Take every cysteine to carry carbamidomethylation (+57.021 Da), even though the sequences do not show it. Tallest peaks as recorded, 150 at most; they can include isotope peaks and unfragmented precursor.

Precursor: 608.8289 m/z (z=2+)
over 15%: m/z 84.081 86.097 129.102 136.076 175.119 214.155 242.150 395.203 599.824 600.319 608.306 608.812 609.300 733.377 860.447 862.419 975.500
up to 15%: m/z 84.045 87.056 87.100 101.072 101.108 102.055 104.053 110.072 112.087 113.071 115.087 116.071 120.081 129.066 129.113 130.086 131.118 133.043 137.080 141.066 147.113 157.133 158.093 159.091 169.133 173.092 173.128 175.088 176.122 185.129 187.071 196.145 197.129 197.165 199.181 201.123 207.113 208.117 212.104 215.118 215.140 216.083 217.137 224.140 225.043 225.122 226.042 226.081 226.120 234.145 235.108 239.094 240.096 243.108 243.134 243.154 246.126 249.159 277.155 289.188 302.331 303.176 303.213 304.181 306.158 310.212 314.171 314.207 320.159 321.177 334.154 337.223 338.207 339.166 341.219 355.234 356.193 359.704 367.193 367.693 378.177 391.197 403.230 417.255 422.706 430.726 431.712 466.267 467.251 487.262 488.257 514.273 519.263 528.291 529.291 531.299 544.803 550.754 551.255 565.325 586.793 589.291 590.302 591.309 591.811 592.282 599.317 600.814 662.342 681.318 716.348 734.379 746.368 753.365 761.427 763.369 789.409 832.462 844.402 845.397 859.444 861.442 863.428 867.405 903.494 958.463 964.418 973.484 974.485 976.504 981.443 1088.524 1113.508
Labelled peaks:
y_1 175.119
y_2 303.213
y_3 417.255
y_4 531.299
y_5 662.342
y_6 733.377
y_6++ 367.193
y_7 862.419
y_7++ 431.712
y_8 975.500
y_8++ 488.257
y_9++ 544.803
b_2 242.150
b_3 355.234
y_1-NH3 158.093
y_4-NH3 514.273
y_6-NH3 716.348
y_7-H2O 844.402
y_7-H2O++ 422.706
b_2-H2O 224.140
b_2-NH3 225.122
b_3-H2O 337.223
b_3-NH3 338.207
b_4-H2O 466.267
b_4-NH3 467.251
a_1 101.072
a_2 214.155
p-H2O++ 599.824
p-NH3++ 600.319
internal LE-CO 215.140
internal LE 243.134
internal LEA 314.171
Imm-E-H2O 84.045
Imm-K-NH3 84.081
Imm-L/I 86.097
Imm-N 87.056
Imm-K 101.108
Imm-E 102.055
Imm-M 104.053
Imm-R-NH3 112.087
Imm-R 129.113
Imm-L/I iso1 87.100
y_1 iso1 176.122
b_2 iso1 243.154
y_6++ iso1 367.693
y_6 iso1 734.379
y_7 iso1 863.428
y_8 iso1 976.504
Call: QLLEAMNNKR
ID confidence: 0.99
Modified residues: none
Precursor error: +3.2 ppm
From protein: Actin related protein (QR46_1617, A0A132NWD9)
Location: 661-670
Species: Giardia duodenalis
Neutral mass: 1215.643 Da
Residues the ladder does not order: none

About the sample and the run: Sample source (organism): Giardia duodenalis assemblage B. Sample details: strain: WBC6; material: trophozoites; genotype: wild type (untransfected); medium: modified TYI-S-33. Peptides were generated by digestion with trypsin. How were the spectra acquired? On Q Exactive HF, using HCD.